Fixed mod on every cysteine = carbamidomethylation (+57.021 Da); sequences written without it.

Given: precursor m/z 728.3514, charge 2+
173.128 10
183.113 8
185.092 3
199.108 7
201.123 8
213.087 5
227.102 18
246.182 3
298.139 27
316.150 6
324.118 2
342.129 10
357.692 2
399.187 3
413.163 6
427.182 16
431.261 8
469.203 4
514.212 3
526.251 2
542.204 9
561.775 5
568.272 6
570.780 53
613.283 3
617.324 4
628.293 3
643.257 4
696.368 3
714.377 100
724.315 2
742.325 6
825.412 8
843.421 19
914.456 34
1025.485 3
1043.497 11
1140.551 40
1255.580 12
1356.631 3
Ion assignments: {"y2 +VK": 246.182, "y4 +GQ": 431.261, "y6 +GE": 617.324, "y7 +P": 714.377, "y7++": 357.692, "y8 +E": 843.421, "y9 +A": 914.456, "y10 +E": 1043.497, "y11 +P": 1140.551, "y11++": 570.780, "y12 +D": 1255.580, "y12++": 628.293, "y13 +T": 1356.631, "b2 +VT": 201.123, "b3 +D": 316.150, "b6 +PEA": 613.283, "b7 +E": 742.325, "y7-H2O": 696.368, "y8-H2O": 825.412, "y10-H2O": 1025.485, "y11-H2O++": 561.775, "b2-H2O": 183.113, "b3-H2O": 298.139, "b7-H2O": 724.315, "a2": 173.128, "internal DP-CO": 185.092, "internal PE-CO": 199.108, "internal DP": 213.087, "internal PE": 227.102, "internal DPE-H2O": 324.118, "internal DPE": 342.129, "internal DPEA": 413.163, "internal PEAE": 427.182, "internal PGEGQ": 469.203, "internal PGEGQV": 568.272}
Proposed peptide: VTDPEAEPGEGQVK
Match probability: 0.99
Alternatives: none
Mods: none
Chemical formula: C61H98N16O25
Monoisotopic mass: 1454.6889 Da
Precursor mass error: -0.5 ppm
Explained intensity: 96%
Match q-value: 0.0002
Protein: Isocitrate dehydrogenase [NADP] (icd, O67480)
Residues: 268-281
Order not shown by the fragments: G9-E10, G11-Q12, V13-K14

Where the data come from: Sample: Aquifex aeolicus. Conditions of this sample: strain: VF5; material: cells; medium: SME mineral medium with thiosulfate under H2/CO2; time: late exponential phase; extract: total protein extract (5% SDS), S-Trap digestion. The peptides come from proteins digested with trypsin. Note that the data were acquired on Q Exactive with HCD fragmentation.